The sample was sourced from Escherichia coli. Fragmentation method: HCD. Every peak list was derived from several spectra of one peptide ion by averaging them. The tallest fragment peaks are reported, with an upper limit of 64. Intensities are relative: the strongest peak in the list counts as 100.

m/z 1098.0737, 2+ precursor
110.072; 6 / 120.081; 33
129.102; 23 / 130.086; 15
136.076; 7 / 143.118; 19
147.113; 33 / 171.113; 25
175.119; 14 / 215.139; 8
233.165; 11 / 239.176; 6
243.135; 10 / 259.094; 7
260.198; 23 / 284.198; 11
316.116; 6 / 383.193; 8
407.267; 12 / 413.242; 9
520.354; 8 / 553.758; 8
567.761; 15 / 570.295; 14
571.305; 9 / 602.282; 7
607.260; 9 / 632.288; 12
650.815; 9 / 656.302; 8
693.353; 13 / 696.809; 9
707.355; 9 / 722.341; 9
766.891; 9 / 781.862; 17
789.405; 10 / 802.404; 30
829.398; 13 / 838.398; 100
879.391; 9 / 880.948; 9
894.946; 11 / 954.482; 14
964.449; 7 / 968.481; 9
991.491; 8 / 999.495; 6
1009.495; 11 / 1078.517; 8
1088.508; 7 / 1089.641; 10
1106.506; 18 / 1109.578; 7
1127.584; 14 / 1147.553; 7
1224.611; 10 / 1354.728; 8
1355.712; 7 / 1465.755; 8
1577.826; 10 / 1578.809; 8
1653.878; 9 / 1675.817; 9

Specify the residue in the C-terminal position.
It is lysine (K).

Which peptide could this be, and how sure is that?
LGIEEGIELNPPLFDLFLK, carrying a potassium ion in place of a proton (+37.956 Da) at an undetermined site
Confidence in the match: 99%

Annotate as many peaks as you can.
120.081 is imm F | 129.102 is y_1-H2O | 130.086 is y_1-NH3 | 143.118 is a_2 | 147.113 is y_1 | 171.113 is b_2 | 260.198 is y_2 | 284.198 is b_3 | 316.116 is internal EEG | 407.267 is y_3 | 413.242 is b_4 | 520.354 is y_4 | 570.295 is internal PPLFD | 571.305 is internal PPLFD isotope | 879.391 is b_8 | 1078.517 is a_10 | 1088.508 is b_10-H2O | 1089.641 is y_9 | 1106.506 is b_10 | 1465.755 is y_12-H2O | 1653.878 is y_14 | 1675.817 is b_15

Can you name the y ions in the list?
y1, y2, y3, y4, y9 and y14.

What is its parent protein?
Phosphoribosylaminoimidazole-succinocarboxamide synthase (purC, P0A7D7), residues 105 to 123.